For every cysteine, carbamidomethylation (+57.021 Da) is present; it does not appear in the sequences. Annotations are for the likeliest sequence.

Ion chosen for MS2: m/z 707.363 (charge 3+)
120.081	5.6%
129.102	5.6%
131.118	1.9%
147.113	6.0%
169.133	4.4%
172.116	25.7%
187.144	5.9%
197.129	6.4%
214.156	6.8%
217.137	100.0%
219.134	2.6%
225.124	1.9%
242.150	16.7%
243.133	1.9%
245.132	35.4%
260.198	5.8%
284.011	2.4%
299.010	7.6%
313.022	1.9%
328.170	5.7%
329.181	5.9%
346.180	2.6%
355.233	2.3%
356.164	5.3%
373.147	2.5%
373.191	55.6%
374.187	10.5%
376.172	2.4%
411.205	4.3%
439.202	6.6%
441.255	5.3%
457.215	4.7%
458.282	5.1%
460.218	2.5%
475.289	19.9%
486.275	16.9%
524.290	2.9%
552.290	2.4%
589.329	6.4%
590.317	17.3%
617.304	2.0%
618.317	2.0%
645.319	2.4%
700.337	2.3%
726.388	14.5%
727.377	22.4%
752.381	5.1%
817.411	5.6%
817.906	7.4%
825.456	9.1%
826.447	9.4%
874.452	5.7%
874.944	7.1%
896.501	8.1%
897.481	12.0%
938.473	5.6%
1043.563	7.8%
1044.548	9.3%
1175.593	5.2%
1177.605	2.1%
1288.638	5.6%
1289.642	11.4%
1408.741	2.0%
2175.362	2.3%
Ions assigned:
- a(2), 217.14
- b(3), 373.19
- b(2), 245.13
- y(6), 727.38
- y(4), 475.29
- y(5), 590.32
- b(4), 486.28
- int LQ, 242.15
- y(8), 897.48
- y(11), 1289.64
- y(7), 826.45
- y(9), 1044.55
- y(14)++, 817.91
- int LQ-CO, 214.16
- y(1), 147.11
- int TIN, 329.18
- y(2), 260.20
- int LMT-H2O, 328.17
- y(15)++, 874.45
- F immonium, 120.08
- y(16)++, 938.47
- y(1)-H2O, 129.10
- b(3)-NH3, 356.16
- y(10), 1175.59
- y(13)++, 752.38
- a(4), 458.28
- int LMT, 346.18
- y(11)++, 645.32
- int LQL, 355.23
Call: MLQLMTINMFAVHN[Deamidated]SQLK - near certain
Chemical formula: C93H154N24O26S3 | Matched intensity: 69% | Bonds covered: 14 of 17 | Protein: Telomerase-binding protein EST1A (SMG6, Q86US8) | Position in protein: 939-956 | Organism: Homo sapiens | Order taken from the database: M1-L2, T6-I7, S15-Q16

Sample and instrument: Derived from Homo sapiens. Peptides were produced with trypsin as the protease. The experiment used HCD for fragmentation.